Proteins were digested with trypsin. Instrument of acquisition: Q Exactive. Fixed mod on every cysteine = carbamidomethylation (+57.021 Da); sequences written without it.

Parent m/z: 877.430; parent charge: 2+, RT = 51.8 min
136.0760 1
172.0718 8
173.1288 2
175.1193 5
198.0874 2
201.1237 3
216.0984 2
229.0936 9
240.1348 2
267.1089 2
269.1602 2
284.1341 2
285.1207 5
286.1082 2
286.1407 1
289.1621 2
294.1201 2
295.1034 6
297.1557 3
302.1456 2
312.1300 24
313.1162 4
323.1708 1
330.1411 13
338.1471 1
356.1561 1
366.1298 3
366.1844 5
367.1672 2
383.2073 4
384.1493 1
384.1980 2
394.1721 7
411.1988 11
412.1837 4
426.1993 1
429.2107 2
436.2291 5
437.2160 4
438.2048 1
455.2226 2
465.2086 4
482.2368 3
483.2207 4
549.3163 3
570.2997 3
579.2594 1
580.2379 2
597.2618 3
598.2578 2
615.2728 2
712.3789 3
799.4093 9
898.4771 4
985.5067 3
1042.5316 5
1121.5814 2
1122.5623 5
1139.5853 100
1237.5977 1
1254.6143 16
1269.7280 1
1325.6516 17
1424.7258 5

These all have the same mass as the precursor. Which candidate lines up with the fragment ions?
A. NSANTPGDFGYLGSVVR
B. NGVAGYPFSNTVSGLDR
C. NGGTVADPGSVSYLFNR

NGGTVADPGSVSYLFNR, labeled C. Match counts for b and y ions: 1 for A, 2 for B and 19 for C.

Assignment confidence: 0.99
Interpreted peaks: 136.0760 [Y immonium], 172.0718 [b2+], 173.1288 [internal TV-CO], 175.1193 [y1+], 198.0874 [internal GGT-H2O], 201.1237 [internal TV], 216.0984 [internal GGT], 229.0936 [b3+], 286.1407 [internal VAD], 289.1621 [y2+], 302.1456 [a4+], 312.1300 [b4-H2O+], 313.1162 [b4-NH3+], 330.1411 [b4+], 411.1988 [b5-H2O+], 412.1837 [b5-NH3+], 429.2107 [b5+], 436.2291 [y3+], 482.2368 [b6-H2O+], 483.2207 [b6-NH3+], 549.3163 [y4+], 570.2997 [y10++], 597.2618 [b7-H2O+], 615.2728 [b7+], 712.3789 [y5+], 799.4093 [y6+], 898.4771 [y7+], 985.5067 [y8+], 1042.5316 [y9+], 1121.5814 [y10-H2O+], 1122.5623 [y10-NH3+], 1139.5853 [y10+], 1237.5977 [y11-NH3+], 1254.6143 [y11+], 1325.6516 [y12+], 1424.7258 [y13+]